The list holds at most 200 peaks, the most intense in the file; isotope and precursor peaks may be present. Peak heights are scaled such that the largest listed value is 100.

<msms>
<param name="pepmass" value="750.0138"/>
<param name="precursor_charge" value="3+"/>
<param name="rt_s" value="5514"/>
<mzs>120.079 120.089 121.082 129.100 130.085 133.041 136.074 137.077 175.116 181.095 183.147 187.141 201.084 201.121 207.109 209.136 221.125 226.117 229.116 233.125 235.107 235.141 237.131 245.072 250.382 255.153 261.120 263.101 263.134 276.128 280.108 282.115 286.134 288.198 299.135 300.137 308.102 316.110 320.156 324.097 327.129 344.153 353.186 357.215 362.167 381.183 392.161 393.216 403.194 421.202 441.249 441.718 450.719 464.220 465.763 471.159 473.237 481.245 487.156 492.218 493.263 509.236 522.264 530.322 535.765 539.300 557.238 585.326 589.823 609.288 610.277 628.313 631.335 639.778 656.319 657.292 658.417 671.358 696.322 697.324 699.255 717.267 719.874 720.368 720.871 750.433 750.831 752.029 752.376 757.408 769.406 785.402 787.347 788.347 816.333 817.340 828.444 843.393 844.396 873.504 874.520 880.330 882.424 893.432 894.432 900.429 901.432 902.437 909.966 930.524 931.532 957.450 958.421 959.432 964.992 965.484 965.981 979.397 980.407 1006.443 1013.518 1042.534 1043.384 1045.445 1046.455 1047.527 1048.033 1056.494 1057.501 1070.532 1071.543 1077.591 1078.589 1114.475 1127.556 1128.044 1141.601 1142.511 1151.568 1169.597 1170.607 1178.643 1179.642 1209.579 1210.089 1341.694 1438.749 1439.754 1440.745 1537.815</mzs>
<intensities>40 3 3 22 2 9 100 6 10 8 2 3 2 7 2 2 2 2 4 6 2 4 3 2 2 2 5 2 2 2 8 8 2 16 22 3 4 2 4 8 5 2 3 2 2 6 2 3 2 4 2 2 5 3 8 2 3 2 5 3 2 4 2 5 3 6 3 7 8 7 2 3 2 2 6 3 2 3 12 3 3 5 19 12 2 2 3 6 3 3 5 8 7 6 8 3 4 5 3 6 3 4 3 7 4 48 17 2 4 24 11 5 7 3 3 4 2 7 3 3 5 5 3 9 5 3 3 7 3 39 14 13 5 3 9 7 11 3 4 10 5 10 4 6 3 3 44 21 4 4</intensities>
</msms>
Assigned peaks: 175.116 [y1 +R], 522.264 [y4 +EAF], 609.288 [y5 +S], 696.322 [y6 +S], 843.393 [y7 +F], 958.421 [y8 +D], 1045.445 [y9 +S], 421.202 [b3 +KYE], 631.335 [b5 +PL], 893.432 [b7 +FD], 1056.494 [b8 +Y], 403.194 [b3-H2O], 393.216 [a3], 473.237 [internal PLFD], 120.079 [imm(F)], 136.074 [imm(Y)], 121.082 [imm(F) iso1], 137.077 [imm(Y) iso1], 697.324 [y6 iso1], 844.396 [y7 iso1], 894.432 [b7 iso1], 959.432 [y8 iso1], 1046.455 [y9 iso1], 1057.501 [b8 iso1]
ID: KYEPLFDYFSDFSSEAFR [0.99]
Monoisotopic mass: 2247.0161 Da | Mass error: +1.6 ppm | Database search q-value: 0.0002 | Precursor neutral mass: 2247.020 Da | Stretches of unproven order: K1-E3, P4-L5, F6-D7, E15-F17

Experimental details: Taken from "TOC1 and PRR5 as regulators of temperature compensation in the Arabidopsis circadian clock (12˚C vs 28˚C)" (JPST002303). The analysed material came from Arabidopsis thaliana. enzyme=trypsin. Fragment spectra were generated by HCD and measured on Orbitrap Exploris 480.